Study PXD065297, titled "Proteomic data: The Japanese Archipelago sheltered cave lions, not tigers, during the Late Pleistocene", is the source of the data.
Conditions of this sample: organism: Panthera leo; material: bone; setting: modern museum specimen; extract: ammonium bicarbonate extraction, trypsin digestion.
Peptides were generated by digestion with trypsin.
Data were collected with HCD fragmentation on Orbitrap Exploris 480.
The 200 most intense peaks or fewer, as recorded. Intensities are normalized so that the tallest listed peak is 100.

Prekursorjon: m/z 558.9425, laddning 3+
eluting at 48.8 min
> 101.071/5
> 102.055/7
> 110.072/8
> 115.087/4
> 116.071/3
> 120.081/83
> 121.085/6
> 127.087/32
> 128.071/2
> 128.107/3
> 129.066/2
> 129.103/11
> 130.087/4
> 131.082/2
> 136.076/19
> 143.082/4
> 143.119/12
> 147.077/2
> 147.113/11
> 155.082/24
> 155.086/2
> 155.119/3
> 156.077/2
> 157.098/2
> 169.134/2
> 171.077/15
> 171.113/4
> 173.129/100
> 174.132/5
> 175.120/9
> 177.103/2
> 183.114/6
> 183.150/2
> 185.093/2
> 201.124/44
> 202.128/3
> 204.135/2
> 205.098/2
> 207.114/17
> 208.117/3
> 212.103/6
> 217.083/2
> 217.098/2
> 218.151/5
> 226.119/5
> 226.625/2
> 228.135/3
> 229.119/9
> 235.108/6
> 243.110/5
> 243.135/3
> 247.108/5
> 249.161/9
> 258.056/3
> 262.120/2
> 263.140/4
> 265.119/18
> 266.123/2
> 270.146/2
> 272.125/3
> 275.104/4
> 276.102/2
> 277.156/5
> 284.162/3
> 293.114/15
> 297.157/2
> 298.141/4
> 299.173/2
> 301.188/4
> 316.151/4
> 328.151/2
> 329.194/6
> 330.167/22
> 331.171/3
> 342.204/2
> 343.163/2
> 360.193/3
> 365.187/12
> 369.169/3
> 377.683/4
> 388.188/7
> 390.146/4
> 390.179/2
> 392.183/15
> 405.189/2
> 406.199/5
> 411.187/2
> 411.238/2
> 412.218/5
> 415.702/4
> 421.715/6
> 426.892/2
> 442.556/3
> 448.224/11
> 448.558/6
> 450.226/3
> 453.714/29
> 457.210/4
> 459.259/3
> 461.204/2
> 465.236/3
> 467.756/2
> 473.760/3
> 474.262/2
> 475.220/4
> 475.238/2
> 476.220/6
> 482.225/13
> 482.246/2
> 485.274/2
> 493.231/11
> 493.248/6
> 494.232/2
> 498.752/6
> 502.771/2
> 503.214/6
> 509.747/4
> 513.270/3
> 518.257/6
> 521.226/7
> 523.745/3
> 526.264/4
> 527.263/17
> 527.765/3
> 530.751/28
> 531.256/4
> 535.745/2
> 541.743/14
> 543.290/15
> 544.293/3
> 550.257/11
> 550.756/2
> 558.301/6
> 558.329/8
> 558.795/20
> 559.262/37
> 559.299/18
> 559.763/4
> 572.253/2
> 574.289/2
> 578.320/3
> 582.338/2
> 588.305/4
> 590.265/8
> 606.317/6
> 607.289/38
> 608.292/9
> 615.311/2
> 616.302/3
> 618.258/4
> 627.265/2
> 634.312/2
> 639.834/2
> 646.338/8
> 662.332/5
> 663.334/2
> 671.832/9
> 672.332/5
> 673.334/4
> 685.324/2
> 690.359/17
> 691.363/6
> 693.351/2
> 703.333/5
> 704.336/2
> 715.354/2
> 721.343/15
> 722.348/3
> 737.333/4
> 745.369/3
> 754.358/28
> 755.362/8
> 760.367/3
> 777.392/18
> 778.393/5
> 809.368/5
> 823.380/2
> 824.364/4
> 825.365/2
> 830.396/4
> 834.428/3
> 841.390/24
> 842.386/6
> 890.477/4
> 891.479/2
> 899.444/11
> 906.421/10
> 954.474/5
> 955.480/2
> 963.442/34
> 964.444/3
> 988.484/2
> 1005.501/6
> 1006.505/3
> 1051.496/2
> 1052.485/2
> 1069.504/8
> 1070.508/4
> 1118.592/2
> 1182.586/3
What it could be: {"SLEYLDLSFNQM[Oxidation]AK": "99%"}
Monoisotopic mass: 1673.7971 Da; Bond coverage: 12 of 13; Measured neutral mass: 1673.806 Da; Order not fixed by the main ion series: S1-L2
Matched peaks: a2 173.13; immonium F 120.08; b2 201.12; y5 607.29; y6 754.36; y7 841.39; b3 330.17; immonium Y 136.08; y7-CH4SO 777.39; int. EY-CO 265.12; int. SF-CO 207.11; y6-CH4SO 690.36; y5-CH4SO 543.29; int. EY 293.11; int. YLD 392.18; b6 721.34; y3 365.19; y1-H2O 129.10; y1 147.11; b4 493.23; int. LD 229.12; y5 M+1 608.29; int. YL-CO 249.16; y6 M+1 755.36; y5-NH3 590.27; y9 1069.50; int. LEY-H2O 388.19; int. EYLD 521.23; immonium E 102.06; y7 M+1 842.39; y4 493.25; b5 606.32; y4-NH3 476.22; int. SF 235.11; y9-CH4SO 1005.50; b2-H2O 183.11; immonium F M+1 121.09; y6-CH4SO M+1 691.36; b6-H2O 703.33; a2 M+1 174.13; y2 218.15; immonium Q 101.07; y8 954.47; int. NQ 243.11; int. YL 277.16; y7-CH4SO M+1 778.39; int. LEY 406.20; int. EY-H2O 275.10; y1-NH3 130.09; int. NQM[Oxidation] 390.15; y8-CH4SO 890.48; y7-NH3 824.36; int. DLS 316.15; y6++ 377.68; int. DLS-H2O 298.14; y3-CH4SO 301.19; y6-NH3 737.33; y9 M+1 1070.51; b5-H2O 588.31; b4-H2O 475.22; a4 465.24; int. LE 243.14; b2 M+1 202.13; b6 M+1 722.35; b7 834.43; y9-CH4SO M+1 1006.51; b3 M+1 331.17; a5 578.32; y5-CH4SO M+1 544.29; y6-NH3++ 369.17; int. SF-CO M+1 208.12; int. FN 262.12; b6-H2O M+1 704.34; y7-H2O 823.38; y8 M+1 955.48; y10-CH4SO 1118.59; int. QM[Oxidation] 276.10; int. FNQ 390.18; y4-H2O 475.24; int. SF-H2O 217.10; y7-NH3 M+1 825.37; a6 693.35; b4 M+1 494.23; y9-H2O 1051.50; y8-CH4SO M+1 891.48; y9-NH3 1052.49; int. EY-CO M+1 266.12; int. LDL 342.20